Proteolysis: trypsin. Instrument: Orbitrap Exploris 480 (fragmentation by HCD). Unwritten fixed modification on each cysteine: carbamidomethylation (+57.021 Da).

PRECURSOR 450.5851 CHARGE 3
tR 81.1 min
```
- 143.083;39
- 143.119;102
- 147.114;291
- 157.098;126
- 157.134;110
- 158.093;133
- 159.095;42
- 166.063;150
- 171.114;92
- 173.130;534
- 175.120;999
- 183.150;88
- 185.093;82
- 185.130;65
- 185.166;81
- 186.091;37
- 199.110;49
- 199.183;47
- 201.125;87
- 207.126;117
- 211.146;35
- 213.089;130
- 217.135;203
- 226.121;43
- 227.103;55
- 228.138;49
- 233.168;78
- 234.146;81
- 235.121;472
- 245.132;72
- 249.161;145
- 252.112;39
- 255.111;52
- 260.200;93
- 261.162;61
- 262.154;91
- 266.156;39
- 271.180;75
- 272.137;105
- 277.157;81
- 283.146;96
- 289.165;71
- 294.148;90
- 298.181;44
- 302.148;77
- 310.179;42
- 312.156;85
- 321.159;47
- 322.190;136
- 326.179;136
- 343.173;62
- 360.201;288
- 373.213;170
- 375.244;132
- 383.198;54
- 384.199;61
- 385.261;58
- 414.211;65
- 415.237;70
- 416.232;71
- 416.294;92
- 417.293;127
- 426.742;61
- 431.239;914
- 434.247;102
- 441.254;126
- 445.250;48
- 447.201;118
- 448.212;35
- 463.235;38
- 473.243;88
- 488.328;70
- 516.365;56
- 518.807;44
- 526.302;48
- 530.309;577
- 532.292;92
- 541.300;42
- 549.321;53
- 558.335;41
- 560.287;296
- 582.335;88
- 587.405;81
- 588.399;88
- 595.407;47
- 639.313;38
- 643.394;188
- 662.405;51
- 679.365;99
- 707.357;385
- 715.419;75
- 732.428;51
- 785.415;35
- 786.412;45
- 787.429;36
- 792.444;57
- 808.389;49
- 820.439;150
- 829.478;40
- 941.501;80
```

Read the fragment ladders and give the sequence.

The neutral mass of the precursor (m/z 450.5851, 3+) is 1348.733 Da.

y series (read from the C-terminus; start 19.018, water plus a proton):
y1 175.120: +156.102 = R
y2 289.165: +114.045 = N
y3 360.201: +71.036 = A
y4 431.239: +71.038 = A
y5 530.309: +99.070 = V
y6 643.394: +113.085 = L/I
Between the last y ion and the whole peptide (MH+): 706.35 = residues left unassigned

From the N-terminus, the b series, with one proton (1.007) as its origin:
b2 235.121: +234.114 = possibly A + Y, or F + S, or H + P
b4 447.201: +212.080 = possibly D + P
b5 560.287: +113.086 = L/I
b6 707.357: +147.070 = F
b7 820.439: +113.082 = L/I

Sequence with mass gaps: [234.114 Da][212.080 Da]LFLVAANR. Leu and Ile weigh the same, so both are written L.

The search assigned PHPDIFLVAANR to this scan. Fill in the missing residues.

PH weighs 234.112, for the gap of 234.114.
PD weighs 212.080, for the gap of 212.080.
The peptide's calculated mass is 1348.725 Da.

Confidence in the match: high, 99%
Peak annotations: int(AA) = 143.083 | int(VA-CO) = 143.119 | y1-NH3 = 158.093 | y1-NH3 isotope = 159.095 | int(VA) = 171.114 | y1 = 175.120 | int(PD-CO) = 185.093 | int(AN) = 186.091 | a2 = 207.126 | int(PD) = 213.089 | int(IF-CO) = 233.168 | b2 = 235.121 | int(IF) = 261.162 | y2-NH3 = 272.137 | y2 = 289.165 | y3-NH3 = 343.173 | y3 = 360.201 | y4-NH3 = 414.211 | y4 = 431.239 | b4 = 447.201 | int(HPDI) = 463.235 | int(PDIF) = 473.243 | y5 = 530.309 | a5 = 532.292 | b5 = 560.287 | y6 = 643.394 | a6 = 679.365 | b6 = 707.357 | a7 = 792.444 | b7 = 820.439